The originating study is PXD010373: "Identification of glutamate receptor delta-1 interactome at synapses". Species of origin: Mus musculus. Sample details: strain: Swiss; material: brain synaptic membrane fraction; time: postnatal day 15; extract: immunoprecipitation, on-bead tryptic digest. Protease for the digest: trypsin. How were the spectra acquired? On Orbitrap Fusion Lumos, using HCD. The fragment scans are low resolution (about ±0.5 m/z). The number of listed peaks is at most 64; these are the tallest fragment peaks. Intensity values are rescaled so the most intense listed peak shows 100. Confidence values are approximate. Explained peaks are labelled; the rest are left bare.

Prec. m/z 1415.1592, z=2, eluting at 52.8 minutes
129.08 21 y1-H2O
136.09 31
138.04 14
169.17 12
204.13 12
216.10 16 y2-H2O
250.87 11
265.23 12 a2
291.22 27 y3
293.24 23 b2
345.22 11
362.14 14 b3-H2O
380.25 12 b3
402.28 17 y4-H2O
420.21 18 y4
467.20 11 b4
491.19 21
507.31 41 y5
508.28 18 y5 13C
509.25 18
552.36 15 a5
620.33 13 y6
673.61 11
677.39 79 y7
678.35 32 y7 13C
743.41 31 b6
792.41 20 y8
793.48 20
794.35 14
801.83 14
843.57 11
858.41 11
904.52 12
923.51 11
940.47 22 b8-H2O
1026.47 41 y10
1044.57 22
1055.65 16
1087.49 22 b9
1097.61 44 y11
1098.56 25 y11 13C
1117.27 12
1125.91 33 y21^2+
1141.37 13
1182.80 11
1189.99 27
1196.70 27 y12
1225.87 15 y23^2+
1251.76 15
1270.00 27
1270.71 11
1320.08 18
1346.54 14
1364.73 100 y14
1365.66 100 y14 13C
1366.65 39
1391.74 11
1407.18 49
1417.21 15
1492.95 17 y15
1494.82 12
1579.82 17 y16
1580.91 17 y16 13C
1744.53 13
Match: YESSLYSQEYSKPAVASFN(deam)GLSEGSK
Conf.: 98%
Formula: C125H185N29O46; Mass error: +0.4 ppm; Bond coverage: 18 of 25; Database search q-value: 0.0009; Organism: Mus musculus; Precursor neutral mass: 2828.304 Da; Order taken from the database: Y1-E2, S7-E9, P13-A14, S17-F18, G24-K26